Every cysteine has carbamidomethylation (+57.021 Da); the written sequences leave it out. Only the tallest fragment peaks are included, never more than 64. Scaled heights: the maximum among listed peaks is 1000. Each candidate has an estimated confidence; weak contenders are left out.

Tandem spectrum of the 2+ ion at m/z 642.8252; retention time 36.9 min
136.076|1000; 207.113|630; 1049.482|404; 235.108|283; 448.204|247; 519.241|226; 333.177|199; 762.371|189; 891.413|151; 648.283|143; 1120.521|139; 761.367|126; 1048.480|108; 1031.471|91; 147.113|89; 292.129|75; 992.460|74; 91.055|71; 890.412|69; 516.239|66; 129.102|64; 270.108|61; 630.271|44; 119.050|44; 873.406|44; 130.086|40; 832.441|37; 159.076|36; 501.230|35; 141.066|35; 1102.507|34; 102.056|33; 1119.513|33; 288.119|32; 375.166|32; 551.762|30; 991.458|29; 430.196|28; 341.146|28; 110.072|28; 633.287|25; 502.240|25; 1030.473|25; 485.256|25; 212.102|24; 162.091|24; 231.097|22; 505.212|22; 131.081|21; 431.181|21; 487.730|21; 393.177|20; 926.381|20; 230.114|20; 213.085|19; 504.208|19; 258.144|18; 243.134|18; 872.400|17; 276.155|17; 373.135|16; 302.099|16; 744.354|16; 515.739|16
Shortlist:
1. SDLHSQEEVLK 90%
PTMs: none | Molecular formula: C54H89N15O21 | Calculated monoisotopic mass: 1283.6357 Da | Precursor error: +0.1 ppm | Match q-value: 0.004 | Source protein: RagB/SusD domain protein (PBR_1733, D8DW12) | Position in protein: 635-645 | Protein's organism: Segatella baroniae | Neutral mass: 1283.636 Da
Labelled peaks:
ion	m/z
Imm-E	102.056
Imm-H	110.072
y1-H2O	129.102
y1-NH3	130.086
y1	147.113
y8²⁺	485.256
y7	832.441
b8	926.381
b10-H2O	1120.521

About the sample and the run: organism=Segatella baroniae B14. Protein extraction, SDS-PAGE, in-gel tryptic digest, STAGE tips; nano-LC (C18, 110 min gradient) on Q Exactive HF-X, label-free quantification with MaxQuant. The sample: strain: B14; material: cells; medium: M2-B. Digested with trypsin. The fragments were produced by HCD.